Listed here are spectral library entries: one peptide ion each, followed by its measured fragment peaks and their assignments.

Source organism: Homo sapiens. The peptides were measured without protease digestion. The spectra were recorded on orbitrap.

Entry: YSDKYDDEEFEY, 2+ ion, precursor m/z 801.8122
120.0812:100 <imm. F> / 129.1026:17 /
136.0758:71 <imm. Y> / 165.0552:19 /
182.0818:38 <y1> / 199.1093:5 /
217.0820:5 <int(DE-CO)> / 223.1086:9 <a2> /
226.1192:8 / 231.1140:7 /
244.1297:6 <int(DK)> / 245.0763:4 <int(DE)> /
247.1083:29 / 249.1244:24 <int(EF-CO)> /
251.1039:7 <b2> / 259.1064:4 <int(EF-H2O)> /
277.1190:34 <int(EF)> / 293.1140:70 <y2-H2O> /
311.1244:5 <y2> / 327.1678:4 /
344.1460:10 / 345.1782:10 /
366.1287:4 <b3> / 374.1194:5 <int(DEE)> /
445.1940:5 / 457.2308:5 /
458.2649:8 / 494.2272:8 <b4> /
508.6982:5 <b8 2+> / 522.2232:5 <int(DKYD)> /
555.2806:11 / 572.2598:6 /
573.2979:18 / 606.2283:5 /
607.2275:8 / 639.2805:5 <b5-H2O> /
652.2042:5 / 657.2872:12 <b5> /
670.2947:6 / 673.3018:5 /
686.3727:7 / 688.3188:12 /
704.2767:4 / 724.2806:4 /
729.4130:5 / 772.3142:13 <b6> /
773.4055:8 / 780.3043:6 /
783.3929:16 / 887.3446:18 <b7> /
895.3314:8 / 982.3738:9 /
998.3783:8 <b8-H2O> / 1016.3904:23 <b8> /
1042.4076:4 / 1109.4214:4 /
1117.4392:5 <a9> / 1127.4198:15 <b9-H2O> /
1129.4431:4 / 1145.4327:61 <b9> /
1264.5160:9 / 1274.4855:6 <b10-H2O> /
1292.4952:16 <b10> / 1421.5488:6 <b11>
Est. probability: 0.99

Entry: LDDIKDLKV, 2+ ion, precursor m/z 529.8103
74.0609:4 / 84.0453:5 /
84.0816:37 <imm. K-NH3> / 86.0973:100 <imm. L/I> /
110.0723:7 / 118.0871:8 <y1> /
120.0814:31 / 129.1028:99 /
132.1022:4 / 136.0762:41 /
157.1343:5 / 166.0868:28 /
173.1288:8 / 183.1133:11 /
187.1088:5 / 187.1455:4 /
199.1814:5 / 201.1242:23 <a2> /
207.1146:5 / 213.7605:4 /
215.1393:4 / 226.1204:4 /
229.1191:17 <b2> / 235.1445:23 /
242.1873:14 / 243.1373:3 /
244.1303:5 / 246.1821:16 <y2> /
251.1504:4 / 253.1195:8 /
260.1991:5 / 263.1398:9 /
339.2039:5 / 344.1460:30 <b3> /
357.2149:15 <int(DIK)> / 358.2407:4 <y6 2+> /
359.2657:12 <y3> / 385.2097:6 /
415.7557:5 <y7 2+> / 429.2380:5 /
454.2282:4 / 472.2392:14 <int(DDIK)> /
473.2698:8 <y8 2+> / 474.2937:4 <y4> /
480.2783:5 / 485.3094:8 <int(KDLK)> /
520.8121:5 <parent-H2O 2+> / 557.3357:3 /
585.3245:10 <b5> / 587.2677:10 /
598.3950:5 / 602.3868:13 <y5> /
682.3367:6 <b6-H2O> / 697.3636:4 /
700.3486:29 <b6> / 713.4194:8 /
715.4694:6 <y6> / 795.4298:10 <b7-H2O> /
813.4448:5 <b7> / 820.4495:3 /
828.4482:7 / 830.4972:7 <y7> /
846.4609:3 / 945.5227:5 <y8>
Est. probability: 0.99

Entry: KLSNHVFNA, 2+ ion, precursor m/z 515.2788
72.0799:43 <imm. V> / 84.0814:89 <imm. K-NH3> /
86.0971:68 <imm. L/I> / 87.0562:6 <imm. N> /
110.0718:25 <imm. H> / 120.0815:45 <imm. F> /
129.1027:83 / 157.1343:100 /
170.0447:7 / 185.1293:22 /
187.0716:18 <y2-NH3> / 197.1659:7 /
204.0983:25 <y2> / 214.7159:6 /
224.1769:5 <b2-H2O> / 236.1404:7 /
242.1869:5 <b2> / 252.1103:6 <int(NH)> /
254.1512:5 / 262.1190:19 <int(FN)> /
276.6663:9 / 282.1523:9 <b5-NH3 2+> /
290.6653:27 <b5 2+> / 317.6877:5 /
326.2017:12 / 331.6866:12 <b6-NH3 2+> /
334.1400:7 <y3-NH3> / 339.1420:17 <int(SNH)> /
340.1992:24 <b6 2+> / 351.1710:7 <y3> /
384.1877:8 / 391.2229:6 /
399.7387:11 / 413.7330:10 <b7 2+> /
438.2097:19 <int(SNHV)> / 448.2438:6 /
452.2271:8 <int(LSNH)> / 462.7353:14 /
470.7542:10 <b8 2+> / 471.2477:36 /
473.2663:12 / 498.2429:8 /
506.2760:6 <parent-H2O 2+> / 506.7656:7 <parent-NH3 2+> /
519.2844:7 / 551.2946:12 /
552.3243:6 <a5> / 563.2939:16 <b5-NH3> /
580.3207:52 <b5> / 585.2814:8 /
592.2484:12 / 634.3678:5 /
641.2552:8 / 651.3917:11 <a6> /
661.3676:5 / 662.3592:10 <b6-NH3> /
679.3905:24 <b6> / 692.3183:5 /
698.3650:6 / 709.3297:34 /
809.2961:5 / 813.3872:6 /
901.4359:5 / 902.4171:5
Est. probability: 0.99

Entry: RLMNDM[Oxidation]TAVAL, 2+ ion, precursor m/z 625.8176
110.0720:8 / 118.0869:3 /
120.0814:7 / 129.1026:8 /
132.1023:39 <y1> / 136.0762:8 /
143.1182:14 <int(AV-CO)> / 155.0818:3 /
157.1344:11 / 171.1133:18 <int(AV)> /
182.0825:3 / 203.1403:59 <y2> /
212.9795:11 / 223.1558:3 /
230.1132:4 / 252.1537:4 /
302.2098:3 <y3> / 380.6627:4 <b6-NH3 2+> /
389.1747:21 <b6 2+> / 393.7032:4 /
398.6941:8 / 401.2345:10 <b3> /
407.7017:5 / 417.6835:10 /
420.2172:4 / 422.1785:4 /
425.7017:6 / 430.6926:66 <b7-H2O 2+> /
431.1879:5 <b7-NH3 2+> / 439.6981:31 <b7 2+> /
452.2130:18 / 461.2198:4 /
466.2109:45 <b8-H2O 2+> / 475.2187:10 <b8 2+> /
515.2792:9 <b4> / 607.8315:3 /
630.3057:28 <b5> / 634.3365:5 /
713.3377:3 <b6-CH4SO> / 747.4163:13 /
777.3380:19 <b6> / 818.4910:7 /
832.3788:21 <y8-H2O> / 834.3663:6 /
842.3625:22 / 846.4896:4 /
850.3879:6 <y8> / 857.4323:9 /
860.3753:31 <b7-H2O> / 878.3865:31 <b7> /
885.4281:21 <b8-CH4SO> / 905.4025:5 /
913.3876:6 / 921.4290:20 <a8> /
949.2266:5 / 949.4241:100 <b8> /
956.5060:24 / 984.4962:26 <b9-CH4SO> /
1020.4978:35 <a9> / 1048.4934:46 <b9> /
1055.5278:6 <b10-CH4SO> / 1091.5347:5 <a10> /
1119.5413:11 <b10> / 1249.6382:9
Est. probability: 0.99